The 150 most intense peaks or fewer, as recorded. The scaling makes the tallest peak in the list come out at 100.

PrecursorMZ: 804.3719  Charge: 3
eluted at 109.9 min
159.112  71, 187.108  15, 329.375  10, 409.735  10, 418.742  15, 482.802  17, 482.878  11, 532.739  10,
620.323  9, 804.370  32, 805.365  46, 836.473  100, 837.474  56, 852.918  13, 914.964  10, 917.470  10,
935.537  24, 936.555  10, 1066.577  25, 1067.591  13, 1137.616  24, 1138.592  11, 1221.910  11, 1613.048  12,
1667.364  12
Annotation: 836.47 [y8]; 418.74 [y8²⁺]; 935.54 [y9 +V]; 1066.58 [y10 +M]; 1137.62 [y11 +A]; 187.11 [b2 +SV]; 409.74 [y8-H2O²⁺]; 159.11 [a2]; 804.37 [parent³⁺]; 837.47 [y8 isotope]
First choice: SVDDYQEC[+58.0055]YLAMVPSHAVVAR (confidence 90%)
Mods: carboxymethylation on C8 | Chemical formula: C104H159N27O35S2 | Mass error: +0.2 ppm | Bonds covered: 5 of 20 | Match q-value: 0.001 | Species: Bos taurus

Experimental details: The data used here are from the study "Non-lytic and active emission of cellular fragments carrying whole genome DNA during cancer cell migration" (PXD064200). The analysed material came from Mus musculus. The proteins underwent trypsin digestion. Data were collected on Orbitrap Fusion.